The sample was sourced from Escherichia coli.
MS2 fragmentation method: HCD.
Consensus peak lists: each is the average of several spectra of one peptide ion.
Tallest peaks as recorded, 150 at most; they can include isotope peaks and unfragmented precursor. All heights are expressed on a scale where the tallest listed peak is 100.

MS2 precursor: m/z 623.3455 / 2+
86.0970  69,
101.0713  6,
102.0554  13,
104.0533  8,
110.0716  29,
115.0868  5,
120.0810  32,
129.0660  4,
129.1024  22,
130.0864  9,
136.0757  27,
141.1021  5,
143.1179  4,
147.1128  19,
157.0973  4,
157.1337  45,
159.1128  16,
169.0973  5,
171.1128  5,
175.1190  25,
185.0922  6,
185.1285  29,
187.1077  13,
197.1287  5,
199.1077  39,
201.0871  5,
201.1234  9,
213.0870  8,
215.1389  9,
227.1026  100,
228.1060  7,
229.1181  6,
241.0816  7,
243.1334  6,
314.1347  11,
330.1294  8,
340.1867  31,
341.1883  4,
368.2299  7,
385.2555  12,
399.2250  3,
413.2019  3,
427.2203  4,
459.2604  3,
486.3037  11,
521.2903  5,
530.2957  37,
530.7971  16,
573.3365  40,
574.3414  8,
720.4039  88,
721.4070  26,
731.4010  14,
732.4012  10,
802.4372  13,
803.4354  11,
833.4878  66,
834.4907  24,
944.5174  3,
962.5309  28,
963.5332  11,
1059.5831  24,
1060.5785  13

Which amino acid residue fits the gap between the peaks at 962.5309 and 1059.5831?
Difference 97.0522, in line with proline (P) (residue mass 97.0528).

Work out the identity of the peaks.
- y1, 175.1190
- y3, 385.2555
- y4, 486.3037
- y5, 573.3365
- y6, 720.4039
- y7, 833.4878
- y8, 962.5309
- y9, 1059.5831
- y9^2+, 530.2957
- b2, 187.1077
- b4, 413.2019
- y3-NH3, 368.2299
- y8-H2O, 944.5174
- y9-H2O^2+, 521.2903
- b2-H2O, 169.0973
- a2, 159.1128
- int. SP-CO, 157.0973
- int. TP-CO, 171.1128
- int. SP, 185.0922
- int. TP, 199.1077
- int. EI-CO, 215.1389
- int. PE, 227.1026
- int. EI, 243.1334
- int. SPE, 314.1347
- int. PEI, 340.1867
- int. STPL, 399.2250
- int. SPEI, 427.2203
- immonium L/I, 86.0970
- immonium E, 102.0554
- immonium F, 120.0810
- int. PE isotope, 228.1060
- int. PEI isotope, 341.1883
- y9^2+ isotope, 530.7971
- y5 isotope, 574.3414
- y6 isotope, 721.4070
- y7 isotope, 834.4907
- y8 isotope, 963.5332
- y9 isotope, 1060.5785

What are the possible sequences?
VSPEIFSTPLR - secure

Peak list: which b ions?
b2 and b4.

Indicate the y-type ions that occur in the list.
y1, y3, y4, y5, y6, y7, y8 and y9.

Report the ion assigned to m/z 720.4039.
The annotation at m/z 720.4039 is y6, which stands for the last 6 residues (FSTPLR), charge 1+.